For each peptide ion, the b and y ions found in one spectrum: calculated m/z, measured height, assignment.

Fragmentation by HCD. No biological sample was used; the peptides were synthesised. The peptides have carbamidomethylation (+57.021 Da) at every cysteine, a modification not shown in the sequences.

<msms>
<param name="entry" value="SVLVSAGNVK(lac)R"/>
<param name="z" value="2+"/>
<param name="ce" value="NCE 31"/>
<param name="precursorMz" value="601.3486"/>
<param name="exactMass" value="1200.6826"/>
<mz>175.119 187.108 300.192 358.706 375.235 399.260 402.222 451.756 474.303 486.292 508.298 557.329 588.346 614.351 645.368 716.405 728.394 803.437 827.462 902.505 1015.589 1027.578</mz>
<i>21 67 63 1 5 7 3 1 4 1 1 1 6 1 28 23 1 100 1 41 17 1</i>
<label>"y1" "b2" "b3" "y6^2" "y2" "b4" "y7^2" "y8^2" "y3" "b5" "y9^2" "b6" "y4" "b7" "y5" "y6" "b8" "y7" "b9" "y8" "y9" "b10"</label>
</msms>

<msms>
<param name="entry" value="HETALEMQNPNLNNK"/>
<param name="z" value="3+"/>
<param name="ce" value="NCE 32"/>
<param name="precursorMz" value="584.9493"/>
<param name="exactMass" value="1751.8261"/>
<mz>131.081 147.113 261.156 267.109 276.642 350.193 368.156 375.199 407.214 439.194 470.713 471.244 488.283 527.735 552.278 576.261 601.285 602.326 681.320 699.378 803.868 808.391 812.361 813.421 940.419 941.480</mz>
<i>2 25 4 16 1 23 5 7 15 22 1 5 9 1 26 10 12 13 100 53 2 2 18 26 6 2</i>
<label>"y2^2" "y1" "y2" "b2" "b5^2" "y6^2" "b3" "y3" "y7^2" "b4" "b8^2" "y8^2" "y4" "b9^2" "b5" "b10^2" "y10^2" "y5" "b6" "y6" "b14^2" "y14^2" "b7" "y7" "b8" "y8"</label>
</msms>

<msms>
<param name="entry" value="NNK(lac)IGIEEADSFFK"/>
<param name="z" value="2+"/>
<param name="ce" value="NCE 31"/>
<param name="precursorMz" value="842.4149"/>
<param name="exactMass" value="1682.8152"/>
<mz>147.113 229.093 294.181 429.209 441.250 521.264 528.282 542.293 599.315 643.309 714.346 728.372 769.362 785.393 970.484 972.431 1085.515 1142.536 1156.548 1243.580 1255.620 1455.737 1537.717</mz>
<i>22 15 5 100 5 3 21 7 7 9 14 1 3 5 4 26 13 47 7 5 16 3 1</i>
<label>"y1" "b2" "y2" "b3" "y3" "b9^2" "y4" "b4" "b5" "y5" "y6" "y12^2" "b13^2" "y13^2" "b8" "y8" "y9" "y10" "b10" "b11" "y11" "y12" "b13"</label>
</msms>

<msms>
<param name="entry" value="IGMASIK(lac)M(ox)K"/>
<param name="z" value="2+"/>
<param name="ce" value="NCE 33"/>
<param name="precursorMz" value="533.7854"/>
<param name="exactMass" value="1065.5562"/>
<mz>147.113 171.113 294.148 302.153 460.222 494.264 607.348 694.380 765.417 896.458 953.479</mz>
<i>19 33 30 22 4 44 16 73 77 22 100</i>
<label>"y1" "b2" "y2" "b3" "b5" "y3" "y4" "y5" "y6" "y7" "y8"</label>
</msms>

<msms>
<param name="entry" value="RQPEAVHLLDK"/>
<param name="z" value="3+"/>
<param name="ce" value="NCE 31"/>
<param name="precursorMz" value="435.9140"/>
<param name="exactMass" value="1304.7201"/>
<mz>147.113 191.614 256.135 262.140 285.167 291.653 313.187 341.188 362.721 375.224 382.220 398.240 409.717 466.259 488.308 511.262 511.287 522.801 580.315 582.299 625.367 681.368 724.435 795.472 818.427 924.515</mz>
<i>50 9 7 39 37 6 59 2 10 47 1 12 100 38 47 21 2 14 50 61 34 67 10 5 6 4</i>
<label>"y1" "b3^2" "b4^2" "y2" "b2" "b5^2" "y5^2" "b6^2" "y6^2" "y3" "b3" "y7^2" "b7^2" "b8^2" "y4" "b4" "y9^2" "b9^2" "b10^2" "b5" "y5" "b6" "y6" "y7" "b7" "y8"</label>
</msms>

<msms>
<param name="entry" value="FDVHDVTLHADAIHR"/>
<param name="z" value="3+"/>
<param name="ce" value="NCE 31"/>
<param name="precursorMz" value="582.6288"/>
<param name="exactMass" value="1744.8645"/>
<mz>175.119 250.119 263.103 307.632 357.166 410.215 425.262 496.299 532.762 566.815 611.326 614.257 624.328 625.794 682.363 692.858 742.392 786.384 814.373 819.422 927.457 1033.554 1064.516 1132.622</mz>
<i>86 5 43 2 19 100 25 57 20 9 39 23 67 8 74 51 26 10 7 22 6 16 2 3</i>
<label>"y1" "b4^2" "b2" "b5^2" "b6^2" "y7^2" "y3" "y4" "b9^2" "y10^2" "y5" "b5" "y11^2" "b11^2" "y6" "y12^2" "y13^2" "b14^2" "b7" "y7" "b8" "y9" "b9" "y10"</label>
</msms>

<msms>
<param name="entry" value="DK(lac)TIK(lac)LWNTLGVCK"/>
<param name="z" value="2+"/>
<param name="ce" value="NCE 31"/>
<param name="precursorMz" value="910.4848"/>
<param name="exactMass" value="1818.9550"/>
<mz>147.113 316.150 406.212 417.198 463.233 530.282 572.306 645.847 679.372 730.398 752.913 843.482 852.971 977.487</mz>
<i>65 100 11 99 28 52 4 10 27 10 2 3 4 7</i>
<label>"y1" "b2" "y3" "b3" "y4" "b4" "b8^2" "y10^2" "b10^2" "b5" "y12^2" "b6" "y13^2" "y8"</label>
</msms>

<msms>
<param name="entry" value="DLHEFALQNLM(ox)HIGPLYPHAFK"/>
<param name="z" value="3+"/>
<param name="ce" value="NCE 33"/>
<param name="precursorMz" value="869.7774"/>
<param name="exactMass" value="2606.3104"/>
<mz>147.113 294.181 366.177 495.220 599.330 713.325 733.348 972.530 1029.552 1068.511 1142.636</mz>
<i>90 39 92 67 69 61 40 40 100 38 43</i>
<label>"y1" "y2" "b3" "b4" "y5" "b6" "b12^2" "y8" "y9" "b9" "y10"</label>
</msms>